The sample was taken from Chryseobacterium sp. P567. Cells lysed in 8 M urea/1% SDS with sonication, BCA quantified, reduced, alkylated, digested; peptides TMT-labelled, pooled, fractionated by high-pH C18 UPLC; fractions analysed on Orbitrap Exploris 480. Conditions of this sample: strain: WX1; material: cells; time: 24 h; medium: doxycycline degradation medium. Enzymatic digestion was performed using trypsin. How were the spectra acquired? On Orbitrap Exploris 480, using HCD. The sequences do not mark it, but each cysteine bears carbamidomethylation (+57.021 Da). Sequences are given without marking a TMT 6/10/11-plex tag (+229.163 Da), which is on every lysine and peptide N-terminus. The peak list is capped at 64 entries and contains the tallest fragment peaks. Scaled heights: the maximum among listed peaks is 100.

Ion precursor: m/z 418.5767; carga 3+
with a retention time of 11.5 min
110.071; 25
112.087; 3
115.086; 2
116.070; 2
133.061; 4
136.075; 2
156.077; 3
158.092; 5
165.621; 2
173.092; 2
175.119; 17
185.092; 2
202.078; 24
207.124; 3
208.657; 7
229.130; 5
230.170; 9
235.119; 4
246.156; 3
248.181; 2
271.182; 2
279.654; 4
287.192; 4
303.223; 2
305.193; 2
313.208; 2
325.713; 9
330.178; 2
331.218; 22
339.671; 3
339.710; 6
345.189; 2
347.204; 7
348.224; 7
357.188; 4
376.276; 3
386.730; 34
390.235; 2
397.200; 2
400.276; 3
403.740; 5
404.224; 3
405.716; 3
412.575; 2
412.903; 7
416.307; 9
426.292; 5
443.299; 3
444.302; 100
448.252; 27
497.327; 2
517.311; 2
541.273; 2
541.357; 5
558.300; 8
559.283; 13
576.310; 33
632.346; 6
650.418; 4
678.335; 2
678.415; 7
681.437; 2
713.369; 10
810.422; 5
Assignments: y1 = 175.119 | y2 = 246.156 | y3 = 347.204 | y4 = 448.252 | y5 = 576.310 | y6 = 713.369 | y6++ = 357.188 | y7 = 810.422 | y7++ = 405.716 | b1 = 331.218 | b2 = 444.302 | b3 = 541.357 | b4 = 678.415 | b4++ = 339.710 | b5++ = 403.740 | y1-NH3 = 158.092 | y2-NH3 = 229.130 | y3-NH3 = 330.178 | y5-H2O = 558.300 | y5-NH3 = 559.283 | y5-H2O++ = 279.654 | y7-NH3++ = 397.200 | b2-H2O = 426.292 | a1 = 303.223 | a2 = 416.307 | a4 = 650.418 | prec-H2O+++ = 412.575 | prec-NH3+++ = 412.903 | internal-TA = 173.092 | internal-PH-CO = 207.124 | internal-PH = 235.119 | immonium H = 110.071 | immonium R-NH3 = 112.087 | whole tag = 230.170
Call: TIPHQTTAR
Probability correct: 99%
Mods: only the fixed ones
Calculated mass: 1252.7091 Da
Intensity explained: 71%
Bond coverage: 8 of 8
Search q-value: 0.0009